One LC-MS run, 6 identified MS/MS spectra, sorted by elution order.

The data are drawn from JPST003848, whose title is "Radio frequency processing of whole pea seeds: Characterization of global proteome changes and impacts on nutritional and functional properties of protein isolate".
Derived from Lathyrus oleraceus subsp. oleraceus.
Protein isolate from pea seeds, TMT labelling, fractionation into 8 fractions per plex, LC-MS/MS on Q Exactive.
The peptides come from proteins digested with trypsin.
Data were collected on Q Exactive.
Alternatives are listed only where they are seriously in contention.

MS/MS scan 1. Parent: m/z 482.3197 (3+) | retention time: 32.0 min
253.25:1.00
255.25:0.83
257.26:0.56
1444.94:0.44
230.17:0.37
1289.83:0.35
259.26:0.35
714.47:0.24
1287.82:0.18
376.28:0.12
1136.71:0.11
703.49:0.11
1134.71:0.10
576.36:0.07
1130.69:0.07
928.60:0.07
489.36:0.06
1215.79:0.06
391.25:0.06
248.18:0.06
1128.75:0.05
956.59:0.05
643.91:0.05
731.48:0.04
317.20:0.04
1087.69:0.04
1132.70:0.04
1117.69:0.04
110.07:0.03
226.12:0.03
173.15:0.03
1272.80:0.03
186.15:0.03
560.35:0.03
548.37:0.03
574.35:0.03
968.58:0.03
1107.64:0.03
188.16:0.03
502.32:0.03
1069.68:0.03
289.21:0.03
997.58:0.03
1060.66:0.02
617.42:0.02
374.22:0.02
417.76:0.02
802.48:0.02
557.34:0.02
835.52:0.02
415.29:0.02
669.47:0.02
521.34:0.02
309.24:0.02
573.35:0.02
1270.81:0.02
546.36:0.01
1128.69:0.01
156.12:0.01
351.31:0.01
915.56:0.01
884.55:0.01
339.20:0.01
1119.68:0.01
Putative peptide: (+229.16)-SGK(+229.16)PQLK(+229.16) (0.90)
Ion assignments:
253.25:1.00 [?]
255.25:0.83 [?]
257.26:0.56 [?]
1444.94:0.44 [precursor]
230.17:0.37 [cleaved tag]
1289.83:0.35 [?]
259.26:0.35 [?]
714.47:0.24 [y4]
1287.82:0.18 [?]
376.28:0.12 [y1]
1136.71:0.11 [?]
703.49:0.11 [a3]
1134.71:0.10 [?]
576.36:0.07 [?]
1130.69:0.07 [?]
928.60:0.07 [a5]
489.36:0.06 [y2]
1215.79:0.06 [?]
391.25:0.06 [?]
248.18:0.06 [?]
1128.75:0.05 [y6]
956.59:0.05 [b5]
643.91:0.05 [?]
731.48:0.04 [b3]
317.20:0.04 [b1]
1087.69:0.04 [?]
1132.70:0.04 [?]
1117.69:0.04 [?]
110.07:0.03 [?]
226.12:0.03 [?]
173.15:0.03 [?]
1272.80:0.03 [?]
186.15:0.03 [?]
560.35:0.03 [?]
548.37:0.03 [?]
574.35:0.03 [?]
968.58:0.03 [?]
1107.64:0.03 [?]
188.16:0.03 [?]
502.32:0.03 [?]
1069.68:0.03 [b6]
289.21:0.03 [a1]
997.58:0.03 [?]
1060.66:0.02 [?]
617.42:0.02 [y3]
374.22:0.02 [b2]
417.76:0.02 [?]
802.48:0.02 [?]
557.34:0.02 [?]
835.52:0.02 [?]
415.29:0.02 [?]
669.47:0.02 [?]
521.34:0.02 [?]
309.24:0.02 [?]
573.35:0.02 [?]
1270.81:0.02 [?]
546.36:0.01 [?]
1128.69:0.01 [?]
156.12:0.01 [?]
351.31:0.01 [?]
915.56:0.01 [?]
884.55:0.01 [?]
339.20:0.01 [?]
1119.68:0.01 [?]

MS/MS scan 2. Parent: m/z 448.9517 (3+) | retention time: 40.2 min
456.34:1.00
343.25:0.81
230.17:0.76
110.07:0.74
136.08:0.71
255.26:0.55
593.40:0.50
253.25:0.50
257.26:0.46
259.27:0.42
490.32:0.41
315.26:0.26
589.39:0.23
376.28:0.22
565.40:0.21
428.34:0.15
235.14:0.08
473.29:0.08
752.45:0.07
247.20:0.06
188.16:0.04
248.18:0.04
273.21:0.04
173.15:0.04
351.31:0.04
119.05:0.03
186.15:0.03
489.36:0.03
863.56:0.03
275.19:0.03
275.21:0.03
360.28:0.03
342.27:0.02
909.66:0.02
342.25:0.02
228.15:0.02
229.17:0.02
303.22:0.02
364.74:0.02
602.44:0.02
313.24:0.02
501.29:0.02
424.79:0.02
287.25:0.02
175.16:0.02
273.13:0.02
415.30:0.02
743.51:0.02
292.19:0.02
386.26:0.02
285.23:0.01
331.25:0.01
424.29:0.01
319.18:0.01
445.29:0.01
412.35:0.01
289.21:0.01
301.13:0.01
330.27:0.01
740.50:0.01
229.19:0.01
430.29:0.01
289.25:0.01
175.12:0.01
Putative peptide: (+229.16)-LIHYVNK(+229.16) (0.99)
Ion assignments:
456.34:1.00 [b2]
343.25:0.81 [b1]
230.17:0.76 [cleaved tag]
110.07:0.74 [imm(H)]
136.08:0.71 [imm(Y)]
255.26:0.55 [?]
593.40:0.50 [b3]
253.25:0.50 [?]
257.26:0.46 [?]
259.27:0.42 [?]
490.32:0.41 [y2]
315.26:0.26 [a1]
589.39:0.23 [y3]
376.28:0.22 [y1]
565.40:0.21 [a3]
428.34:0.15 [a2]
235.14:0.08 [?]
473.29:0.08 [y2-NH3]
752.45:0.07 [y4]
247.20:0.06 [?]
188.16:0.04 [?]
248.18:0.04 [?]
273.21:0.04 [?]
173.15:0.04 [?]
351.31:0.04 [?]
119.05:0.03 [?]
186.15:0.03 [?]
489.36:0.03 [?]
863.56:0.03 [?]
275.19:0.03 [?]
275.21:0.03 [?]
360.28:0.03 [?]
342.27:0.02 [?]
909.66:0.02 [?]
342.25:0.02 [?]
228.15:0.02 [?]
229.17:0.02 [?]
303.22:0.02 [?]
364.74:0.02 [?]
602.44:0.02 [?]
313.24:0.02 [?]
501.29:0.02 [?]
424.79:0.02 [?]
287.25:0.02 [?]
175.16:0.02 [?]
273.13:0.02 [HY-CO internal]
415.30:0.02 [?]
743.51:0.02 [?]
292.19:0.02 [?]
386.26:0.02 [?]
285.23:0.01 [?]
331.25:0.01 [?]
424.29:0.01 [?]
319.18:0.01 [?]
445.29:0.01 [?]
412.35:0.01 [?]
289.21:0.01 [?]
301.13:0.01 [HY internal]
330.27:0.01 [?]
740.50:0.01 [?]
229.19:0.01 [?]
430.29:0.01 [?]
289.25:0.01 [?]
175.12:0.01 [?]

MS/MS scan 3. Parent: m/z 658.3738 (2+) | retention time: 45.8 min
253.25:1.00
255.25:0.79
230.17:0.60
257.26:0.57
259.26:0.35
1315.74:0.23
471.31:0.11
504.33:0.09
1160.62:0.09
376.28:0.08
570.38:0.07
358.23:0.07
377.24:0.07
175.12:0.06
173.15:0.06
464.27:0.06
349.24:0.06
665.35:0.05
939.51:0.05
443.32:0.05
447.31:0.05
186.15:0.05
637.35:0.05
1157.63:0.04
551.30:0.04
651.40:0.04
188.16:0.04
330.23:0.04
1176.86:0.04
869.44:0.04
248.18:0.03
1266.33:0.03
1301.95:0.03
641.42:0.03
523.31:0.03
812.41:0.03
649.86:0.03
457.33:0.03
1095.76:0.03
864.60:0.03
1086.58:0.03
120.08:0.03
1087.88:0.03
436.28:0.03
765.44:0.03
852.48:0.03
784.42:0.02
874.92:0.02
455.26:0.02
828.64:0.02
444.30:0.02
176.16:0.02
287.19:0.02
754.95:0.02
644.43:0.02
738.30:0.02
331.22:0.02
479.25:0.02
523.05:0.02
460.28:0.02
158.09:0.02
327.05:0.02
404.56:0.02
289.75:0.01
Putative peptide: (+229.16)-FSSNFGAK(+229.16) (0.90)
Ion assignments:
253.25:1.00 [?]
255.25:0.79 [?]
230.17:0.60 [cleaved tag]
257.26:0.57 [?]
259.26:0.35 [?]
1315.74:0.23 [precursor]
471.31:0.11 [?]
504.33:0.09 [y3]
1160.62:0.09 [?]
376.28:0.08 [y1]
570.38:0.07 [?]
358.23:0.07 [?]
377.24:0.07 [b1]
175.12:0.06 [?]
173.15:0.06 [?]
464.27:0.06 [b2]
349.24:0.06 [a1]
665.35:0.05 [b4]
939.51:0.05 [y7]
443.32:0.05 [?]
447.31:0.05 [y2]
186.15:0.05 [?]
637.35:0.05 [a4]
1157.63:0.04 [?]
551.30:0.04 [b3]
651.40:0.04 [y4]
188.16:0.04 [?]
330.23:0.04 [?]
1176.86:0.04 [?]
869.44:0.04 [b6]
248.18:0.03 [?]
1266.33:0.03 [?]
1301.95:0.03 [?]
641.42:0.03 [?]
523.31:0.03 [a3]
812.41:0.03 [b5]
649.86:0.03 [precursor-NH3²⁺]
457.33:0.03 [?]
1095.76:0.03 [?]
864.60:0.03 [?]
1086.58:0.03 [?]
120.08:0.03 [imm(F)]
1087.88:0.03 [?]
436.28:0.03 [a2]
765.44:0.03 [y5]
852.48:0.03 [y6]
784.42:0.02 [a5]
874.92:0.02 [?]
455.26:0.02 [?]
828.64:0.02 [?]
444.30:0.02 [?]
176.16:0.02 [?]
287.19:0.02 [?]
754.95:0.02 [?]
644.43:0.02 [?]
738.30:0.02 [?]
331.22:0.02 [?]
479.25:0.02 [?]
523.05:0.02 [?]
460.28:0.02 [?]
158.09:0.02 [?]
327.05:0.02 [?]
404.56:0.02 [?]
289.75:0.01 [?]

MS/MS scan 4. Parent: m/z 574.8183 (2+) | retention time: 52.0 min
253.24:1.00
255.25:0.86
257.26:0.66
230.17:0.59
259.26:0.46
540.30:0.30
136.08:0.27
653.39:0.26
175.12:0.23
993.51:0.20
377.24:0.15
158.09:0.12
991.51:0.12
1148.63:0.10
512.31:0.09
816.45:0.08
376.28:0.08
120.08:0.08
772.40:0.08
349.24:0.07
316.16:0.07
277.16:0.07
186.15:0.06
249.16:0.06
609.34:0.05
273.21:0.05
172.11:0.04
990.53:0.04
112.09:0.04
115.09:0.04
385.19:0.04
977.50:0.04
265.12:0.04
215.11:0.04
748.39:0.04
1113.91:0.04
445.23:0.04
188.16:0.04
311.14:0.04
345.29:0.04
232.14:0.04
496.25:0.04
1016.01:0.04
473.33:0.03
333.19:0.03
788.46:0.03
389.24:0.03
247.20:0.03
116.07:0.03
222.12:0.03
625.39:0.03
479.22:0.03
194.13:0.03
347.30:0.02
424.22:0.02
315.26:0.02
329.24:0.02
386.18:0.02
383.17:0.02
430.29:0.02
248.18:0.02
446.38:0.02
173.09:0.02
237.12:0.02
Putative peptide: (+229.16)-FYLYTGR (0.99)
Ion assignments:
253.24:1.00 [?]
255.25:0.86 [?]
257.26:0.66 [?]
230.17:0.59 [cleaved tag]
259.26:0.46 [?]
540.30:0.30 [b2]
136.08:0.27 [imm(Y)]
653.39:0.26 [b3]
175.12:0.23 [y1]
993.51:0.20 [?]
377.24:0.15 [b1]
158.09:0.12 [y1-NH3]
991.51:0.12 [?]
1148.63:0.10 [precursor]
512.31:0.09 [a2]
816.45:0.08 [b4]
376.28:0.08 [?]
120.08:0.08 [imm(F)]
772.40:0.08 [y6]
349.24:0.07 [a1]
316.16:0.07 [y3-NH3]
277.16:0.07 [?]
186.15:0.06 [?]
249.16:0.06 [?]
609.34:0.05 [y5]
273.21:0.05 [?]
172.11:0.04 [?]
990.53:0.04 [?]
112.09:0.04 [imm(R-NH3)]
115.09:0.04 [?]
385.19:0.04 [?]
977.50:0.04 [?]
265.12:0.04 [?]
215.11:0.04 [y2-NH3]
748.39:0.04 [?]
1113.91:0.04 [?]
445.23:0.04 [?]
188.16:0.04 [?]
311.14:0.04 [?]
345.29:0.04 [?]
232.14:0.04 [y2]
496.25:0.04 [y4]
1016.01:0.04 [?]
473.33:0.03 [?]
333.19:0.03 [y3]
788.46:0.03 [a4]
389.24:0.03 [?]
247.20:0.03 [?]
116.07:0.03 [?]
222.12:0.03 [?]
625.39:0.03 [a3]
479.22:0.03 [y4-NH3]
194.13:0.03 [?]
347.30:0.02 [?]
424.22:0.02 [?]
315.26:0.02 [?]
329.24:0.02 [?]
386.18:0.02 [?]
383.17:0.02 [?]
430.29:0.02 [?]
248.18:0.02 [?]
446.38:0.02 [?]
173.09:0.02 [?]
237.12:0.02 [?]

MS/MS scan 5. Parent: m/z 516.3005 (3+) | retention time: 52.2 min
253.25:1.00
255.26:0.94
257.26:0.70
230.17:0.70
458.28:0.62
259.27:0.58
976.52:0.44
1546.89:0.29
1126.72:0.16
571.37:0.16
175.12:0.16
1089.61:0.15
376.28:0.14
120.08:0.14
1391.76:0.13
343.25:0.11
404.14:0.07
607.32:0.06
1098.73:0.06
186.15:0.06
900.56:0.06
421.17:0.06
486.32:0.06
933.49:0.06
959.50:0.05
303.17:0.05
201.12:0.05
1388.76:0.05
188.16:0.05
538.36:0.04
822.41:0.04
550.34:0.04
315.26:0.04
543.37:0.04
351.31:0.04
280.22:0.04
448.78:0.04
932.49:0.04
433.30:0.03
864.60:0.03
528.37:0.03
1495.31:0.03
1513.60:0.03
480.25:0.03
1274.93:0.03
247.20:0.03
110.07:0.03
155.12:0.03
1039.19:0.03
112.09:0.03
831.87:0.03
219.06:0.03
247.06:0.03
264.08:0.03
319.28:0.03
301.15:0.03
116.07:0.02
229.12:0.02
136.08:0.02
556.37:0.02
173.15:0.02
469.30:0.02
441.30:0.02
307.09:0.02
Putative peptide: [+229.1629]-LDIPTK[+229.1629]PC[+45.9877]R (0.90)
Ion assignments:
253.25:1.00 [?]
255.26:0.94 [?]
257.26:0.70 [?]
230.17:0.70 [cleaved tag]
458.28:0.62 [b2]
259.27:0.58 [?]
976.52:0.44 [y6]
1546.89:0.29 [precursor]
1126.72:0.16 [b6]
571.37:0.16 [b3]
175.12:0.16 [y1]
1089.61:0.15 [y7]
376.28:0.14 [?]
120.08:0.14 [?]
1391.76:0.13 [?]
343.25:0.11 [b1]
404.14:0.07 [y3-NH3]
607.32:0.06 [?]
1098.73:0.06 [a6]
186.15:0.06 [?]
900.56:0.06 [?]
421.17:0.06 [y3]
486.32:0.06 [?]
933.49:0.06 [?]
959.50:0.05 [y6-NH3]
303.17:0.05 [?]
201.12:0.05 [?]
1388.76:0.05 [?]
188.16:0.05 [?]
538.36:0.04 [PTK[+229.1629]-H2O internal]
822.41:0.04 [?]
550.34:0.04 [?]
315.26:0.04 [a1]
543.37:0.04 [a3]
351.31:0.04 [?]
280.22:0.04 [?]
448.78:0.04 [?]
932.49:0.04 [?]
433.30:0.03 [?]
864.60:0.03 [?]
528.37:0.03 [?]
1495.31:0.03 [?]
1513.60:0.03 [?]
480.25:0.03 [y6-NH3²⁺]
1274.93:0.03 [?]
247.20:0.03 [?]
110.07:0.03 [?]
155.12:0.03 [?]
1039.19:0.03 [?]
112.09:0.03 [imm(R-NH3)]
831.87:0.03 [?]
219.06:0.03 [?]
247.06:0.03 [?]
264.08:0.03 [?]
319.28:0.03 [?]
301.15:0.03 [?]
116.07:0.02 [?]
229.12:0.02 [?]
136.08:0.02 [?]
556.37:0.02 [PTK[+229.1629] internal]
173.15:0.02 [?]
469.30:0.02 [?]
441.30:0.02 [?]
307.09:0.02 [y2-NH3]

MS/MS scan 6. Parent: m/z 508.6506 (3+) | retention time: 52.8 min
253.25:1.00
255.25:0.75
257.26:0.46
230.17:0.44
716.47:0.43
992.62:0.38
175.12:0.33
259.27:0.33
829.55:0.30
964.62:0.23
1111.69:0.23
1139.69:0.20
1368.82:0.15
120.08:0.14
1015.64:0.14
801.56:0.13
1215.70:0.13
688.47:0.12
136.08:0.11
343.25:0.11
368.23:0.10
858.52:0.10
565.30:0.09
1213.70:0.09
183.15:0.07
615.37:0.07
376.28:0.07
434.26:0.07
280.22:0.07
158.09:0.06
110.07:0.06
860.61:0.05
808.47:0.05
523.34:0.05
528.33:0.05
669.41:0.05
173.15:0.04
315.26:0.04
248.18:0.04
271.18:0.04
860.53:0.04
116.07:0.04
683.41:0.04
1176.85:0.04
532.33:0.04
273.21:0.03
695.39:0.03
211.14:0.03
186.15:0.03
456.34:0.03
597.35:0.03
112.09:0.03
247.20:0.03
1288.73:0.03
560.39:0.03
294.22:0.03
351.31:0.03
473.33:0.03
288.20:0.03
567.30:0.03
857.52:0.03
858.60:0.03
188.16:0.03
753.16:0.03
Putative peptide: (+229.16)-K(+229.16)EIYFPLR (0.99)
Ion assignments:
253.25:1.00 [?]
255.25:0.75 [?]
257.26:0.46 [?]
230.17:0.44 [cleaved tag]
716.47:0.43 [b2]
992.62:0.38 [b4]
175.12:0.33 [y1]
259.27:0.33 [?]
829.55:0.30 [b3]
964.62:0.23 [a4]
1111.69:0.23 [a5]
1139.69:0.20 [b5]
1368.82:0.15 [?]
120.08:0.14 [imm(F)]
1015.64:0.14 [?]
801.56:0.13 [a3]
1215.70:0.13 [?]
688.47:0.12 [a2]
136.08:0.11 [imm(Y)]
343.25:0.11 [?]
368.23:0.10 [y3-NH3]
858.52:0.10 [?]
565.30:0.09 [?]
1213.70:0.09 [?]
183.15:0.07 [?]
615.37:0.07 [?]
376.28:0.07 [?]
434.26:0.07 [?]
280.22:0.07 [?]
158.09:0.06 [y1-NH3]
110.07:0.06 [?]
860.61:0.05 [?]
808.47:0.05 [y6]
523.34:0.05 [?]
528.33:0.05 [?]
669.41:0.05 [?]
173.15:0.04 [?]
315.26:0.04 [?]
248.18:0.04 [?]
271.18:0.04 [y2-NH3]
860.53:0.04 [?]
116.07:0.04 [?]
683.41:0.04 [?]
1176.85:0.04 [?]
532.33:0.04 [y4]
273.21:0.03 [?]
695.39:0.03 [y5]
211.14:0.03 [?]
186.15:0.03 [?]
456.34:0.03 [?]
597.35:0.03 [?]
112.09:0.03 [imm(R-NH3)]
247.20:0.03 [?]
1288.73:0.03 [?]
560.39:0.03 [?]
294.22:0.03 [b1²⁺]
351.31:0.03 [?]
473.33:0.03 [?]
288.20:0.03 [y2]
567.30:0.03 [?]
857.52:0.03 [?]
858.60:0.03 [?]
188.16:0.03 [?]
753.16:0.03 [?]